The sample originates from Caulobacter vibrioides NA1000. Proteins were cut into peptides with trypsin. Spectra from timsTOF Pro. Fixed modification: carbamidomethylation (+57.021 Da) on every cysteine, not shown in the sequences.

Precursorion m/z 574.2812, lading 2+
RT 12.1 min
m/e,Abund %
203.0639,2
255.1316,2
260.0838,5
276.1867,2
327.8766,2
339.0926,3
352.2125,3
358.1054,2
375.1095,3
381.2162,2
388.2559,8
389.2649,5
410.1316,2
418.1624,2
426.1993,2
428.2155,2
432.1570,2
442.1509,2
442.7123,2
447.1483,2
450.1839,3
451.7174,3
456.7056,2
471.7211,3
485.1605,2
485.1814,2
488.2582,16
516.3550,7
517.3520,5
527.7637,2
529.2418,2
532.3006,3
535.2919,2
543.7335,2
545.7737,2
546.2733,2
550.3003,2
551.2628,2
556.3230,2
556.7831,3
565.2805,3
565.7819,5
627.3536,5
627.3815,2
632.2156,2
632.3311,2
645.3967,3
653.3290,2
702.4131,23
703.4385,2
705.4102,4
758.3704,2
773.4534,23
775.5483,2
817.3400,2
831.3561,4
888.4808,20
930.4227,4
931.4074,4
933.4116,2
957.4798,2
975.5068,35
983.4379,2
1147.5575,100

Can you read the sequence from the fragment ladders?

From precursor m/z 574.2812 and charge 2+, the neutral mass comes to 1146.548 Da.

y-ion ladder, read starting at the C-terminus, from H2O plus a proton (19.018):
y? 388.2559: +369.2381 = residues left unassigned
y? 516.3550: +128.0991 = K
y? 645.3967: +129.0417 = E
y? 702.4131: +57.0164 = G
y? 773.4534: +71.0403 = A
y? 888.4808: +115.0274 = D
y? 975.5068: +87.0260 = S
The last y ion falls 172.05 short of MH+, which corresponds to maybe D + G; order not shown

b series, read from the N-terminus, beginning at a proton (1.007):
b? 260.0838: +259.0765 = residues left unassigned
b? 375.1095: +115.0257 = D
b? 632.2156: +257.1061 = maybe A + W, or E + Q; order not shown
b? 817.3400: +185.1244 = maybe G + K; order not shown
b? 930.4227: +113.0827 = L/I
What is left from the last b ion to MH+ less water: 199.12 = maybe A + K; order not shown

The complement of y 388.2559 lies 57.03 from b 817.3400: G

Result: [gap 172.05]SDAGEKGL[gap 199.12], incomplete where a mass is shown. Each L may be isoleucine.

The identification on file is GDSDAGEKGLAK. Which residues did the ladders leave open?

172.05 = GD (calculated 172.048)
199.12 = AK (calculated 199.132)
Its calculated mass is 1146.552 Da, and the precursor gives 1146.548.

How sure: 99%
Ion assignments: prec 1147.5575, y10 975.5068, y7 702.4131, y8 773.4534, y9 888.4808, y10++ 488.2582, y4 388.2559, y5 516.3550, b3 260.0838, b10 930.4227, b4 375.1095, prec-H2O++ 565.2805, y6 645.3967, b7 632.2156, y11++ isotope 546.2733, y6-H2O 627.3815, b6-H2O 485.1605, y11++ 545.7737, b10-H2O++ 456.7056, b9 817.3400, b11-H2O 983.4379